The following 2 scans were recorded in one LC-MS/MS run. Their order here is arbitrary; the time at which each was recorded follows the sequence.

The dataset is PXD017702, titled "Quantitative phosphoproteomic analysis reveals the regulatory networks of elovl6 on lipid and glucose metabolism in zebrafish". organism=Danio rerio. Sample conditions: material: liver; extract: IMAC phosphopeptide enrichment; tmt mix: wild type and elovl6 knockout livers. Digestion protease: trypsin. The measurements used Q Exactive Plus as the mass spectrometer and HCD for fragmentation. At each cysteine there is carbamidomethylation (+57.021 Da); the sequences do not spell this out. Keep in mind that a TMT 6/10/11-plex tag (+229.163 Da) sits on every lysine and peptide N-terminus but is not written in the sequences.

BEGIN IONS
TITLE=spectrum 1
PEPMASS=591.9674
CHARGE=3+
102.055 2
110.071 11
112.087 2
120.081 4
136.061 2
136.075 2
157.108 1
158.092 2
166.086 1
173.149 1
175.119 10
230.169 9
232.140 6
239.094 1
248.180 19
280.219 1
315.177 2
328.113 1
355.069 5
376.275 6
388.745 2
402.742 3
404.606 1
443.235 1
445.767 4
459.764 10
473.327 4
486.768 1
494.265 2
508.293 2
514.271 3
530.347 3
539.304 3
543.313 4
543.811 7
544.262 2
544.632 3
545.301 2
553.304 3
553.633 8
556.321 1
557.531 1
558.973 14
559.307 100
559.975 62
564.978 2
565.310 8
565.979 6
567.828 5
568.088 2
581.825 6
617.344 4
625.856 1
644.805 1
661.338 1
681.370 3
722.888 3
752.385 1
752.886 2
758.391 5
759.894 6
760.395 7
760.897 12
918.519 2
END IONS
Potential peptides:
* KGCNPFAQT(ph)GR	0.99
Explained peaks: 175.119: y1, 232.140: y2, 402.742: b3 2+, 918.519: b4, 459.764: b4 2+, 508.293: b5 2+, 581.825: b6 2+, 617.344: b7 2+, 681.370: b8 2+, 157.108: y1-H2O, 158.092: y1-NH3, 315.177: y3-H3PO4, 443.235: y4-H3PO4, 514.271: y5-H3PO4, 661.338: y6-H3PO4, 758.391: y7-H3PO4, 722.888: b9-H3PO4 2+, 559.307: prec-H3PO4 3+, 112.087: imm R-NH3, 120.081: imm F, 230.169: tag ion
RT: 25.0 min

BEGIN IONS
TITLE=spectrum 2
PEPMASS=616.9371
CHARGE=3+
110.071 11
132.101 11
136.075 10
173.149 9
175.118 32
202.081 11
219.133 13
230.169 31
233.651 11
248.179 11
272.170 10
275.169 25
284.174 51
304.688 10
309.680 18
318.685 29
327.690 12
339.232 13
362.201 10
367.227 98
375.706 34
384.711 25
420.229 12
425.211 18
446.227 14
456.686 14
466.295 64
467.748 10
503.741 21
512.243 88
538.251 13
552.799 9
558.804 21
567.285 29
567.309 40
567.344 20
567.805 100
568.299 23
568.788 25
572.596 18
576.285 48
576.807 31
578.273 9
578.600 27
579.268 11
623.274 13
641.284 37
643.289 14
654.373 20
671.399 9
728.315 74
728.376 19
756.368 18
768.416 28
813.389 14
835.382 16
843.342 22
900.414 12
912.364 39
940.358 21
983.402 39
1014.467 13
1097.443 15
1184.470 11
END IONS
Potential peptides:
* HVTSNAS(ph)DSESSYR	0.99
Explained peaks: 175.118: y1, 425.211: y3, 512.243: y4, 641.284: y5, 728.315: y6, 843.342: y7, 367.227: b1, 466.295: b2, 233.651: b2 2+, 567.344: b3, 284.174: b3 2+, 654.373: b4, 327.690: b4 2+, 768.416: b5, 384.711: b5 2+, 420.229: b6 2+, 623.274: y5-H2O, 912.364: y8-H3PO4, 456.686: y8-H3PO4 2+, 983.402: y9-H3PO4, 1097.443: y10-H3PO4, 1184.470: y11-H3PO4, 275.169: b3-H2O 2+, 318.685: b4-H2O 2+, 375.706: b5-H2O 2+, 339.232: a1, 202.081: internal SN, 110.071: imm H, 136.075: imm Y, 230.169: tag ion
RT: 14.2 min